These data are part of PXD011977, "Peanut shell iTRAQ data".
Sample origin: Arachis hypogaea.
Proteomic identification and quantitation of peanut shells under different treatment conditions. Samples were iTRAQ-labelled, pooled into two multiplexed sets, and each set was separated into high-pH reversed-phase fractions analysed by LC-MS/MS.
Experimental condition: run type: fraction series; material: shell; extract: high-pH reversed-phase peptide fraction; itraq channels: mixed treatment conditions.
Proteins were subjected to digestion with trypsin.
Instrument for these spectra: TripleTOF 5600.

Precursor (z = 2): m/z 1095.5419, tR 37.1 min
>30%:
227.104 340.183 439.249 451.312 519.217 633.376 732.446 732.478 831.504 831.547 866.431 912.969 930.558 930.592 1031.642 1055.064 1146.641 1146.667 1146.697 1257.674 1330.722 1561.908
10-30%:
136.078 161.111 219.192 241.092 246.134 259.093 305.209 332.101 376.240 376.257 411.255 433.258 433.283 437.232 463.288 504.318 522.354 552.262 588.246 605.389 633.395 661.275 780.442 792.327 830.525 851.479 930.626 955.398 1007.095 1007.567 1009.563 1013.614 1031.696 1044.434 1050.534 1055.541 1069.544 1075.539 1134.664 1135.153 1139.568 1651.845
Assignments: 1044.434 [y9], 376.257 [b1 +[iTRAQ8plex]-A], 463.288 [b2 +S], 633.395 [b4 +GL], 732.446 [b5 +V], 930.592 [b7 +VV], 1031.642 [b8 +T], 1146.667 [b9 +D], 1013.614 [b8-H2O], 605.389 [a4], 332.101 [int GNC[Carbamidomethyl]], 519.217 [int PSYGN], 136.078 [Imm-Y]
Peptide candidates:
* [iTRAQ8plex]-ASGLVVVTDPSYGNC[Carbamidomethyl]IYA	fairly confident
Molecular formula: C90[13C]7H152N23[15N]O31S
Monoisotopic mass: 2189.0981 Da
Error: -13.2 ppm
Share of listed intensity explained: 26%
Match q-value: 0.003
Protein match: X8 domain-containing protein (Ahy_A07g037030, A0A445CHM5)
Location: 97-114
Order not fixed by the main ion series: G3-L4, P10-A18